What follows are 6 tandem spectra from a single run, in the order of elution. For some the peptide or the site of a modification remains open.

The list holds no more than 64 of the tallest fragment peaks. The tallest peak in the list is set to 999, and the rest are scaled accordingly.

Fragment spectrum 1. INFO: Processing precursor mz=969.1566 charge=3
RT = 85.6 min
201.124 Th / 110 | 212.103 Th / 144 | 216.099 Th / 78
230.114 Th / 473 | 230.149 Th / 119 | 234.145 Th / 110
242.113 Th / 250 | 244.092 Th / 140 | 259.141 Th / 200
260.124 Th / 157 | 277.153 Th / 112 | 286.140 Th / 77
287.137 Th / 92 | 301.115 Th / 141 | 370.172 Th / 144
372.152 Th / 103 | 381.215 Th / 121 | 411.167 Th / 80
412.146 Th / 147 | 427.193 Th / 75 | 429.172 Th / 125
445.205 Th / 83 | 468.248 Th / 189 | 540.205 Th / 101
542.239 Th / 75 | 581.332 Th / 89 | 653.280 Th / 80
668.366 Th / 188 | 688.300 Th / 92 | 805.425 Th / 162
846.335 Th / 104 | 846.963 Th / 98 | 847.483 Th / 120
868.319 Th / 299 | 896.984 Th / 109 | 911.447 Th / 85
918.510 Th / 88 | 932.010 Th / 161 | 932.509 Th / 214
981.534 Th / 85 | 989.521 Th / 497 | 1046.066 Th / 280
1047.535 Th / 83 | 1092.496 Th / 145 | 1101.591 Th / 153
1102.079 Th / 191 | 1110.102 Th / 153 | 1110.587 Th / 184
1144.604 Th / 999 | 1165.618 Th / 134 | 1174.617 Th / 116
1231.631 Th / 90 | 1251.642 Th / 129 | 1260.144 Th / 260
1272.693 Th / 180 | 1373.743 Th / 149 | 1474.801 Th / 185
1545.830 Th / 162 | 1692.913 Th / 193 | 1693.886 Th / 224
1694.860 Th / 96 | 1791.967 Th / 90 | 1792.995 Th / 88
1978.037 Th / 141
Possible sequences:
1. SATQGNQQIN(deam)AVFATTKPEIHSLSFSK - 85%
Mods: deamidation on N10 | Elemental formula: C127H201N35O43 | Monoisotopic mass: 2904.4618 Da | Matched intensity: 63% | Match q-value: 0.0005
Fragment assignments:
- internal SL, 201.124
- internal TQ-H2O, 212.103
- internal TQ, 230.114
- internal TK, 230.149
- y2, 234.145
- b3-H2O, 242.113
- b3, 260.124
- internal N(deam)AV, 286.140
- internal TQG, 287.137
- b4-H2O, 370.172
- y3, 381.215
- b5-H2O, 427.193
- b5, 445.205
- y4, 468.248
- y5, 581.332
- y6, 668.366
- y7, 805.425
- y15++, 846.963
- y8, 918.510
- y17++, 932.010
- y17++ iso1, 932.509
- y18++, 989.521
- y19++, 1046.066
- y9, 1047.535
- y20-NH3++, 1101.591
- y20++, 1110.102
- y10, 1144.604
- y21-NH3++, 1165.618
- y11, 1272.693
- y12, 1373.743
- y13, 1474.801
- y14, 1545.830
- y15, 1692.913
- y16, 1791.967
- y18, 1978.037

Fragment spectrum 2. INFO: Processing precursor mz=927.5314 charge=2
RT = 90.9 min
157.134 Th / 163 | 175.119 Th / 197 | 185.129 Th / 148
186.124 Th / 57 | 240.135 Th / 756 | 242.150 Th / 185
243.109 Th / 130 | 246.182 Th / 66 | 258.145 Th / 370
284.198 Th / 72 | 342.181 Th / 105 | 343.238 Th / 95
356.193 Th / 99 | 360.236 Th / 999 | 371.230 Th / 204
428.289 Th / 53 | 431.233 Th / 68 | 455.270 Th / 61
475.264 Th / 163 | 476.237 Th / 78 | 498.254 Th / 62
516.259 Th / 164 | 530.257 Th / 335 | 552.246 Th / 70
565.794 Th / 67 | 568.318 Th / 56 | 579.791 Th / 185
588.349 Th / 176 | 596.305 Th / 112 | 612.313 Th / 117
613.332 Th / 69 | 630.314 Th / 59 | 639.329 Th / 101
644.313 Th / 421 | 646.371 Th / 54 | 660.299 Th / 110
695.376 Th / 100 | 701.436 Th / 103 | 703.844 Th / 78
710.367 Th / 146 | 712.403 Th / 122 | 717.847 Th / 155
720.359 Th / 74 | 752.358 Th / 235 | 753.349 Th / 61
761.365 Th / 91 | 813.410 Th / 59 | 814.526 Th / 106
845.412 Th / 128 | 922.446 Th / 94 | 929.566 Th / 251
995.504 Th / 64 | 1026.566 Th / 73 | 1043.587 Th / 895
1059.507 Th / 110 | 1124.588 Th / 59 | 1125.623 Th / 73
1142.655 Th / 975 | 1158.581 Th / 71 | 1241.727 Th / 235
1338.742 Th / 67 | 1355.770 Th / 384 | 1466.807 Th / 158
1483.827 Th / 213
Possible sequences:
1. GSIIQNVVNNLIIDK(cm)R - 65%
Fragment assignments:
- y1, 175.119
- b3-H2O, 240.135
- internal IQ, 242.150
- internal QN, 243.109
- b3, 258.145
- internal IQN, 356.193
- b4, 371.230
- b6-NH3, 596.305
- b6, 613.332
- b7-NH3, 695.376
- b7, 712.403
- y8-NH3, 1026.566
- y8, 1043.587
- y9-NH3, 1125.623
- y9, 1142.655
- y10, 1241.727
- y11-NH3, 1338.742
- y11, 1355.770
- y12-NH3, 1466.807
- y12, 1483.827

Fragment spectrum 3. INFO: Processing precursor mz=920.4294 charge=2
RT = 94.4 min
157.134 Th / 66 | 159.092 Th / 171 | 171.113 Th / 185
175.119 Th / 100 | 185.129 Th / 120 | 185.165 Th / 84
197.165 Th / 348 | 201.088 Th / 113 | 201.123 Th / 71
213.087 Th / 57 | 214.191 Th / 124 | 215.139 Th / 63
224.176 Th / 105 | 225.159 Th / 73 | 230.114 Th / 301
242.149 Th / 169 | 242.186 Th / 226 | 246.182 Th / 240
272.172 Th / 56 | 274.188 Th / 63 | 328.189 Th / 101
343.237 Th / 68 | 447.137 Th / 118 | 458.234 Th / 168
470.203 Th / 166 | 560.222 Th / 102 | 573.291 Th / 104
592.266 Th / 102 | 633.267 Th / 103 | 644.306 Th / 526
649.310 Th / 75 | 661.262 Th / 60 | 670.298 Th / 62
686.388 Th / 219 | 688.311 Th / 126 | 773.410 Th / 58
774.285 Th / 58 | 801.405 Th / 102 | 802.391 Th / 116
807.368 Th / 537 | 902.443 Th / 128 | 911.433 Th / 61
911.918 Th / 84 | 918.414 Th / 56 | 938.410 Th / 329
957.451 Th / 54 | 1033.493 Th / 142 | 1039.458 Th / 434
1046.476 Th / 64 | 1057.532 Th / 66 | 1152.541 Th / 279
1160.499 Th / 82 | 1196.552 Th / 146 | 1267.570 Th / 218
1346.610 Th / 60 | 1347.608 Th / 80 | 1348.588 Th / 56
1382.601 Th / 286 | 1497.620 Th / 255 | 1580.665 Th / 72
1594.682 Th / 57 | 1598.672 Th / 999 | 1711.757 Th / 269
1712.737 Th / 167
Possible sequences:
1. KITDDDLTMYWD(-h2o)DVK - 45%
2. KITDDDLTMYWDD(-h2o)VK - 45%
These differ only in where the modification sits.
Fragment assignments for the first candidate:
- Imm-W, 159.092
- a2, 214.191
- internal IT, 215.139
- b2-H2O, 224.176
- b2-NH3, 225.159
- b2, 242.186
- y2, 246.182
- b3, 343.237
- internal TDDD, 447.137
- b5, 573.291
- y5, 644.306
- b6-H2O, 670.298
- b6, 688.311
- a7, 773.410
- b7, 801.405
- y6, 807.368
- b8, 902.443
- precursor-H2O++, 911.433
- precursor-NH3++, 911.918
- y7, 938.410
- b9, 1033.493
- y8, 1039.458
- y9, 1152.541
- b10, 1196.552
- y10, 1267.570
- y11, 1382.601
- y12, 1497.620
- y13-H2O, 1580.665
- b13, 1594.682
- y13, 1598.672
- y14, 1711.757

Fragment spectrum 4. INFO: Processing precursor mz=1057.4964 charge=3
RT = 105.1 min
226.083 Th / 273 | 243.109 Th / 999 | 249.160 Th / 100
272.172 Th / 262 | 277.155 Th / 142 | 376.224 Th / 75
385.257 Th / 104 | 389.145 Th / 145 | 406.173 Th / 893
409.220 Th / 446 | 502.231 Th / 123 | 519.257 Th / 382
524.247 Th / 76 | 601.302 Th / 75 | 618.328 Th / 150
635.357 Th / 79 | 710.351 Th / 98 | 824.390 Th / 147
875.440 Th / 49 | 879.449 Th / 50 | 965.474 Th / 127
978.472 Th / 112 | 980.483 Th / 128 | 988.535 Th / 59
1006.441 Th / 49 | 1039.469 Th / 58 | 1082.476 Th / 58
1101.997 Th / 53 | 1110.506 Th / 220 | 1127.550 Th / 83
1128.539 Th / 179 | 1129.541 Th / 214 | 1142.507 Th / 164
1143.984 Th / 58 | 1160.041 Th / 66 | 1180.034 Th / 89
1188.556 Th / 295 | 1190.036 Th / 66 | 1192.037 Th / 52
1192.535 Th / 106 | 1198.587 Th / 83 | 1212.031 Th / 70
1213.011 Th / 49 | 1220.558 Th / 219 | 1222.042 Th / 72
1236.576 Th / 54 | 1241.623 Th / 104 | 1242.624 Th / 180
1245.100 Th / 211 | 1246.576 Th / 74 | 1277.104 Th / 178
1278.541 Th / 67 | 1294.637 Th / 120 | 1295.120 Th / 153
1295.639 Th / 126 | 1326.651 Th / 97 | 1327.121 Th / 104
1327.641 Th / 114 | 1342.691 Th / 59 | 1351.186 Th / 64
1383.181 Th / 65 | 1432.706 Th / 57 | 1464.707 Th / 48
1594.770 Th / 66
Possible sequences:
1. NQYLVLGVGTNWNGDH(cam)M(ox)AFGVNSVDSFR - 55%
2. NQYLVLGVGTNWNGD(cam)HM(ox)AFGVNSVDSFR - 10%
3. NQYLVLGVGTNW(ox)NGDH(cam)MAFGVNSVDSFR - 5%
These differ only in where the modification sits.
Fragment assignments for the first candidate:
- b2-NH3, 226.083
- b2, 243.109
- internal YL-CO, 249.160
- internal YL, 277.155
- internal YLV, 376.224
- b3-NH3, 389.145
- b3, 406.173
- y3, 409.220
- b4-NH3, 502.231
- b4, 519.257
- y4, 524.247
- b5-NH3, 601.302
- b5, 618.328
- y6, 710.351
- y7, 824.390
- y9, 980.483
- y17++, 1006.441
- y20-CH4SO++, 1110.506
- y10, 1127.550
- y20++, 1142.507
- y21-CH4SO++, 1160.041
- y21++, 1192.037
- y21++ iso1, 1192.535
- y11, 1198.587
- y22-NH3++, 1212.031
- y22++, 1220.558
- y23++, 1277.104
- y25++, 1383.181
- y26++, 1464.707

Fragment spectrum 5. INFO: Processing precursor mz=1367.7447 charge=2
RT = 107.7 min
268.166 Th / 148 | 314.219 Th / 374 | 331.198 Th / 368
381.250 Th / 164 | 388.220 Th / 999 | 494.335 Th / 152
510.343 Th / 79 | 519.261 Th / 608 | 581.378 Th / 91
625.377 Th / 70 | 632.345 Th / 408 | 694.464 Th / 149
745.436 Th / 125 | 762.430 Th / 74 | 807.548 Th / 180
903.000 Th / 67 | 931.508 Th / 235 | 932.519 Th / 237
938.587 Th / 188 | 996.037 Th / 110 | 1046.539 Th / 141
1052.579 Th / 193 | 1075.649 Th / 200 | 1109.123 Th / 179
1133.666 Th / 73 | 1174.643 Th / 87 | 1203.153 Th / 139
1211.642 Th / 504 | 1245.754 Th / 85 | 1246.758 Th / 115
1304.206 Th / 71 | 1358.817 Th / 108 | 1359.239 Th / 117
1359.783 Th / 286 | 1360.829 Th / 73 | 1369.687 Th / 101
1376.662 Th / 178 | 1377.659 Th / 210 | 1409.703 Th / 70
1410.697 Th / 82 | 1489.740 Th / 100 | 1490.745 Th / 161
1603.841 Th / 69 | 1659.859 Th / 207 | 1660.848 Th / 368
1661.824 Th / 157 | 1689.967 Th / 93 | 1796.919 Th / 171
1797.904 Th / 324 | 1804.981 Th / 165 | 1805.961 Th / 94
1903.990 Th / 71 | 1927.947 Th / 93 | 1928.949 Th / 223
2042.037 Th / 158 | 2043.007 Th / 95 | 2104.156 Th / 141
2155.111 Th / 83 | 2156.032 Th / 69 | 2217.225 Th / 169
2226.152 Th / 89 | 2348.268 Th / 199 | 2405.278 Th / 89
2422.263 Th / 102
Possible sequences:
1. KK(cam)PVALLMHGLLGSADDWLLMGPSK - 40%
2. K(cam)KPVALLMHGLLGSADDWLLMGPSK - 30%
3. (cam)-KKPVALLMHGLLGSADDWLLMGPSK - 5%
These differ only in where the modification sits.
Fragment assignments for the first candidate:
- internal PVA, 268.166
- b2, 314.219
- y3, 331.198
- internal PVAL, 381.250
- y4, 388.220
- internal PVALL, 494.335
- b4, 510.343
- y5, 519.261
- b5, 581.378
- internal PVALLM, 625.377
- y6, 632.345
- b6, 694.464
- y7, 745.436
- b7, 807.548
- y8, 931.508
- y8 iso1, 932.519
- b8, 938.587
- y9, 1046.539
- b9, 1075.649
- b11, 1245.754
- b11 iso1, 1246.758
- precursor-NH3++, 1359.239
- y13, 1376.662
- y13 iso1, 1377.659
- y14, 1489.740
- y14 iso1, 1490.745
- y16, 1659.859
- y16 iso1, 1660.848
- y17, 1796.919
- y18, 1927.947

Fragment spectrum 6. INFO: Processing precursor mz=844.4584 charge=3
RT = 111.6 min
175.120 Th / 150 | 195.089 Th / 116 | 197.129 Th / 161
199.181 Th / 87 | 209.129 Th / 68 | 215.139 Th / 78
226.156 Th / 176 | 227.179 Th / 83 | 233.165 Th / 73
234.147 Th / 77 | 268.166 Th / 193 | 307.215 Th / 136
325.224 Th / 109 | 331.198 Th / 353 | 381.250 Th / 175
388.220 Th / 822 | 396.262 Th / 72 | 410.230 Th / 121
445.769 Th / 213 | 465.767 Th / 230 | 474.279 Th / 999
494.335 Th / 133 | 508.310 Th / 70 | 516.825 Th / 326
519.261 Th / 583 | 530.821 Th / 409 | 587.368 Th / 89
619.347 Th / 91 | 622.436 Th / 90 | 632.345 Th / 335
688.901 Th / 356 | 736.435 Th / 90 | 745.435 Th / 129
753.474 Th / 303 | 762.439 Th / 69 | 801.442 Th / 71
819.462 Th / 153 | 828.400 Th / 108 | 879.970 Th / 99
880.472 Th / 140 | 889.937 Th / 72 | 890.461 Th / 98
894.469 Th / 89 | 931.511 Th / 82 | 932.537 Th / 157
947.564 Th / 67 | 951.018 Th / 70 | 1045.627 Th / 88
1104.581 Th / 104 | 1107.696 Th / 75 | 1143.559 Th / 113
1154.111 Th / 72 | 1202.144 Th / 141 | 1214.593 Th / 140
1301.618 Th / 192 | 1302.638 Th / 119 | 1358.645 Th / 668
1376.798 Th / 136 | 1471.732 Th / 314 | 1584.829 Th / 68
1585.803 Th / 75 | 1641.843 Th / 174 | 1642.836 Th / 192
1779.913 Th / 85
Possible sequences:
1. KPVALLMHGLLGSAD(-h2o)DWLLMGPSK - 45%
2. KPVALLMHGLLGSADD(-h2o)WLLMGPSK - 45%
These differ only in where the modification sits.
Source protein: Egg-specific protein (693022, Q17219) | Location: 233-256
Fragment assignments for the first candidate:
- internal HG, 195.089
- internal PV, 197.129
- internal LL-CO, 199.181
- b2-NH3, 209.129
- b2, 226.156
- internal LL, 227.179
- y2, 234.147
- internal PVA, 268.166
- b3-H2O, 307.215
- b3, 325.224
- y3, 331.198
- internal PVAL, 381.250
- y4, 388.220
- b4, 396.262
- b8++, 445.769
- b9-NH3++, 465.767
- b9++, 474.279
- internal PVALL, 494.335
- y5, 519.261
- b10++, 530.821
- b11++, 587.368
- b6, 622.436
- y6, 632.345
- b7-NH3, 736.435
- y7, 745.435
- b7, 753.474
- y8, 931.511
- b9, 947.564
- y10, 1143.559
- y23++, 1202.144
- y11, 1214.593
- y12, 1301.618
- y13, 1358.645
- y14, 1471.732
- y15, 1584.829
- y16, 1641.843
- y16 iso1, 1642.836

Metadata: Sample source (organism): Bombyx mori. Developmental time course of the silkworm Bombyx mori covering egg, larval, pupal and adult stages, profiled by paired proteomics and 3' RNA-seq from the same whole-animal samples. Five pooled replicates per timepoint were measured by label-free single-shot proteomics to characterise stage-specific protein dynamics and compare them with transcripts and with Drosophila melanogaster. Recorded for this sample: material: whole animal; time: egg, freshly laid (white); stage: egg. Digestion enzyme: trypsin. Instrument: Orbitrap Exploris 480; fragmentation: HCD.